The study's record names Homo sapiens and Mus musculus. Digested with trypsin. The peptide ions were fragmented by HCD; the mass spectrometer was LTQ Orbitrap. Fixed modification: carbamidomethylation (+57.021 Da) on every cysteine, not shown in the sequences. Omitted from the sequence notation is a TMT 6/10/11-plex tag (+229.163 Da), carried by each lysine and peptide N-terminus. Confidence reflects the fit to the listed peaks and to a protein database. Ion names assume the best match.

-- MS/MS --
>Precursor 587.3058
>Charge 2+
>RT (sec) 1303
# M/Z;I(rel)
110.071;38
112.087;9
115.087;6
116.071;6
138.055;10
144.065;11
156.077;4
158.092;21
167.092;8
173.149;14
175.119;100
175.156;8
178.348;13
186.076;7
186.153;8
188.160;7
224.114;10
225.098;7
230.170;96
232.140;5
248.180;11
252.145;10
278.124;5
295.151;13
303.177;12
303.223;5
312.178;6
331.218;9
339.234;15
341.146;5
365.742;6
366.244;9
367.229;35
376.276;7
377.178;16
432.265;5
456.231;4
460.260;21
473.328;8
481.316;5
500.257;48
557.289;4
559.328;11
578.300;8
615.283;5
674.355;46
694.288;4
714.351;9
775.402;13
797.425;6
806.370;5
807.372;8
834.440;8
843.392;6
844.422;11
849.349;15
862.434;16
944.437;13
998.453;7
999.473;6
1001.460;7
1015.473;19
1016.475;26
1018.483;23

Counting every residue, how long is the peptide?
8 residues long.

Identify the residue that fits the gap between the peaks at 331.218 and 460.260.
Gap: 129.042 | Match: glutamate (E) | Residue mass: 129.043

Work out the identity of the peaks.
175.119 = y1 +R, 312.178 = y2 +H, 500.257 = y4 +TS, 615.283 = y5 +D, 714.351 = y6 +V, 843.392 = y7 +E, 331.218 = b1 +T, 460.260 = b2 +E, 559.328 = b3 +V, 674.355 = b4 +D, 775.402 = b5 +T, 862.434 = b6 +S, 158.092 = y1-NH3, 295.151 = y2-NH3, 844.422 = b6-H2O, 303.223 = a1, 432.265 = a2, 834.440 = a6, 578.300 = prec-H2O(2+), 225.098 = int SH, 110.071 = immonium H, 112.087 = immonium R-NH3, 230.170 = tag ion

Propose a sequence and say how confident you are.
TEVDTSHR [near certain, 99%]